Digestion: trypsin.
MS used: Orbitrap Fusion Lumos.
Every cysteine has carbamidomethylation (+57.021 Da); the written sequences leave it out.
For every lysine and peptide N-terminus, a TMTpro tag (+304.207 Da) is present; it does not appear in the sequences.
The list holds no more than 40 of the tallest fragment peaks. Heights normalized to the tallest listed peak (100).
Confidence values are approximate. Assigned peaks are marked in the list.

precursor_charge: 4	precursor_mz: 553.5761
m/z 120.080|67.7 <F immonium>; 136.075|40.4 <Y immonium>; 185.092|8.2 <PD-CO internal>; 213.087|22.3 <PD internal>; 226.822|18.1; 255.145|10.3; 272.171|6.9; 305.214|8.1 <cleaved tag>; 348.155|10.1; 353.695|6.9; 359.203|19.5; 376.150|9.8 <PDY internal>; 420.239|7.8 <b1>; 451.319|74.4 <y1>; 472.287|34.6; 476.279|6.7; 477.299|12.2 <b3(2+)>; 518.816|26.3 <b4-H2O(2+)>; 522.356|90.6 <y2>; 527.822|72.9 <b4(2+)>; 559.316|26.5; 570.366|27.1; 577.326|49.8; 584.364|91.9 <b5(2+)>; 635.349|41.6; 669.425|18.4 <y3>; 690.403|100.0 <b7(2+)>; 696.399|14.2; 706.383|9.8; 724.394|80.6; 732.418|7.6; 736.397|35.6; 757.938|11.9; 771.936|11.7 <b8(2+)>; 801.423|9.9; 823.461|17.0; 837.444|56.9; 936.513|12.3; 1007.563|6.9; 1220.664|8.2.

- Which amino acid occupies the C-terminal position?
  The residue is lysine (K).

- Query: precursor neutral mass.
  2210.275 Da, found by subtracting 1.00728 from the m/z and multiplying the difference by 4.

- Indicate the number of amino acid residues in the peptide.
  Residues: 11.

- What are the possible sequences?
  DKTTIPDYFAK, probability 99%
Likely interfering peptide: NGTFVTTYLSPR, charge 3, m/z 553.97; its peaks: y2 = 272.171, y3 = 359.203, y4 = 472.287, b2 = 476.279, b3 = 577.326, y5 = 635.349, b4 = 724.394, y6 = 736.397, b5 = 823.461, y7 = 837.444, y8 = 936.513